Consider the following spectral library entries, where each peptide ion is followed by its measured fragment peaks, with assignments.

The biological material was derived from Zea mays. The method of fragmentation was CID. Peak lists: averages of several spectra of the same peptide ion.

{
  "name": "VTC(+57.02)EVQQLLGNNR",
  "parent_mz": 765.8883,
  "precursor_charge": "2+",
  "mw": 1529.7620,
  "peak_list": [[942.496, 999, "y8"], [750.401, 827], [783.413, 803], [686.380, 765, "y6"], [460.219, 745, "y4"], [573.303, 723, "y5"], [814.441, 652, "y7"], [490.188, 541, "b4"], [601.302, 511], [708.371, 505], [589.255, 462, "b5"], [657.844, 451], [1041.567, 422, "y9"], [665.818, 337, "y11(2+)"], [757.369, 311, "parent-NH3(2+)"], [1201.608, 269], [756.869, 244, "parent-H2O(2+)"], [717.316, 225, "b6"], [757.901, 207], [958.456, 204, "b8"], [845.370, 195, "b7"], [1205.531, 177], [1074.495, 177], [925.474, 174, "y8-NH3"], [657.306, 171, "y11-NH3(2+)"], [945.448, 171], [561.259, 168, "a5"], [986.470, 162], [1170.605, 157, "y10"], [1315.692, 150], [621.361, 145], [699.859, 143], [1304.598, 139], [643.847, 136], [1073.541, 135], [652.799, 134], [1314.700, 132], [343.138, 130, "b3-H2O"], [1071.540, 130, "b9"], [391.122, 127, "int. TC(+57.02)E"], [1330.638, 121, "y11"], [550.323, 118], [913.458, 113], [746.299, 111], [389.143, 109, "int. C(+57.02)EV"], [403.201, 107, "y3"], [587.304, 104], [565.788, 100], [847.456, 97], [908.349, 95], [525.259, 88], [1172.605, 88], [716.838, 87], [759.346, 85], [823.412, 85], [1115.503, 79], [424.231, 77], [816.453, 72], [1024.537, 70, "y9-NH3"], [1130.563, 70], [1056.482, 69], [859.387, 68], [1307.667, 67], [833.427, 63]]
}
Probability correct: 0.99